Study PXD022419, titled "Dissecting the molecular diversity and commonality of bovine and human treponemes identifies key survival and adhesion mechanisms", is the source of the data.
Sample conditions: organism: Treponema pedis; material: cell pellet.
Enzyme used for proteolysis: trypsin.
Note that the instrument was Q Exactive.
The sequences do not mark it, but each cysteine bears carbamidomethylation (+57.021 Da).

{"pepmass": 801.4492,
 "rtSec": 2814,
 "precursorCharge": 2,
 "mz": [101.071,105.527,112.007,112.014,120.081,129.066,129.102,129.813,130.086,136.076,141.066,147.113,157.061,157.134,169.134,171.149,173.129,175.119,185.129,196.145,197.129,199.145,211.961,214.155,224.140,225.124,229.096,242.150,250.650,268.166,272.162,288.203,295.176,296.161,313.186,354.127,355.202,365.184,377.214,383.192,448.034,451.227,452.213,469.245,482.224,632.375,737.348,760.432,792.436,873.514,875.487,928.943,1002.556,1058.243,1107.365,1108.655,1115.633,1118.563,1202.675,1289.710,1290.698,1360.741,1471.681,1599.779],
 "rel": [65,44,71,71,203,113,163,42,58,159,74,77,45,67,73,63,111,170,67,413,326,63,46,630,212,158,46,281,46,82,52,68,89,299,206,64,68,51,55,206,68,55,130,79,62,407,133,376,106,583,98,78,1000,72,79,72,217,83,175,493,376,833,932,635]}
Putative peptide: QLASSIELQGTSVIR
Confidence in the match: near certain, 99%
Alternatives: n/a
Modifications: none; Calculated mass: 1600.8784 Da; Backbone bonds with an ion: 10 of 14; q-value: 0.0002; Order not shown by the fragments: Q1-L2, G10-V13
Fragment ions:
175.119	y1
288.203	y2
632.375	y6
760.432	y7
873.514	y8
1002.556	y9
1115.633	y10
1202.675	y11
1289.710	y12
1360.741	y13
242.150	b2
313.186	b3
224.140	b2-H2O
225.124	b2-NH3
295.176	b3-H2O
296.161	b3-NH3
383.192	b4-NH3
469.245	b5-H2O
101.071	a1
214.155	a2
792.436	prec-H2O++
157.134	internal LA-CO
185.129	internal LA
272.162	internal LAS